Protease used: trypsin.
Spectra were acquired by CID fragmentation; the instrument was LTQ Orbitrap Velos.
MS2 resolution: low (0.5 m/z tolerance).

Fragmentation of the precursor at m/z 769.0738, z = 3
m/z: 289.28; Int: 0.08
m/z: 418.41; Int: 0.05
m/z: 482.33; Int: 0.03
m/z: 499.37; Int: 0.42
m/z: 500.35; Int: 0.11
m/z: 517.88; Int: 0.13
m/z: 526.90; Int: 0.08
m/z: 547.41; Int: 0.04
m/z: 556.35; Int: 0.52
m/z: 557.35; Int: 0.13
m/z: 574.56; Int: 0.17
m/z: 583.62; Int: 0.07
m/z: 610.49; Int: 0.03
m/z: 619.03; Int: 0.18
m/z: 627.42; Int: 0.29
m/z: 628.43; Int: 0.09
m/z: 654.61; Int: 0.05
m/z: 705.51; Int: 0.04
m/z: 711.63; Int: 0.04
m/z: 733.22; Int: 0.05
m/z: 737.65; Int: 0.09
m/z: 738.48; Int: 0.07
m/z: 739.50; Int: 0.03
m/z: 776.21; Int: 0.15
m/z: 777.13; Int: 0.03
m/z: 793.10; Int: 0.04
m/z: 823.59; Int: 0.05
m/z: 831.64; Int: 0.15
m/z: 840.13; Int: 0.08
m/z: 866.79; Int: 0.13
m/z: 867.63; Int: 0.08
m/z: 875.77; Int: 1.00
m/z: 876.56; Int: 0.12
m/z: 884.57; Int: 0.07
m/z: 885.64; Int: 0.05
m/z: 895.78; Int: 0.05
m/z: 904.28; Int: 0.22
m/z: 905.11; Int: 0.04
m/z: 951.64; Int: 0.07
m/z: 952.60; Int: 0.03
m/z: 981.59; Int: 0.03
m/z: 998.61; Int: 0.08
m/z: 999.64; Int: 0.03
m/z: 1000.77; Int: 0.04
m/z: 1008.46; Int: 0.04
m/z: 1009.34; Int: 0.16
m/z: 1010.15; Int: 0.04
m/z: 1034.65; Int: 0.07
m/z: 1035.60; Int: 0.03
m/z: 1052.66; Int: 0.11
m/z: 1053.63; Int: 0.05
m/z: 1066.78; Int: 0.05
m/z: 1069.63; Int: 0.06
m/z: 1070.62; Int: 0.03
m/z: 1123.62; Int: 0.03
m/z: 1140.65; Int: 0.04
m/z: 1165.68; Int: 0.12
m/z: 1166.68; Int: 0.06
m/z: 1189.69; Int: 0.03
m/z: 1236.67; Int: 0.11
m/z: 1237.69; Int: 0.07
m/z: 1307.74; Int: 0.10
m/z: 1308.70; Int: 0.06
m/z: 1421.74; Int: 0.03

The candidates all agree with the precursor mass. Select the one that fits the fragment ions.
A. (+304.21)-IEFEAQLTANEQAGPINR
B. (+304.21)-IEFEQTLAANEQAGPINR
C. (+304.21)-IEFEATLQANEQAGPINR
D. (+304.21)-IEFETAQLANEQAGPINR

B; (+304.21)-IEFEQTLAANEQAGPINR.

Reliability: confident, 99%
Interpreted peaks: y2 289.28; b1 418.41; y4-17 482.33; y4 499.37; y4+i 500.35; b2 547.41; y5 556.35; y5+i 557.35; y6-17 610.49; y6 627.42; y6+i 628.43; b9^2 654.61; b10^2 711.63; b11^2 776.21; b4 823.59; b12^2 840.13; b13-18^2 866.79; b13^2 875.77; y8 884.57; y8+i 885.64; b14^2 904.28; b5 951.64; y9 998.61; y9+i 999.64; b16^2 1009.34; b6-18 1034.65; b6 1052.66; b6+i 1053.63; y10 1069.63; y10+i 1070.62; y11-17 1123.62; y11 1140.65; b7 1165.68; b7+i 1166.68; b8 or y12-17 1236.67; b9 1307.74; b9+i 1308.70; b10 1421.74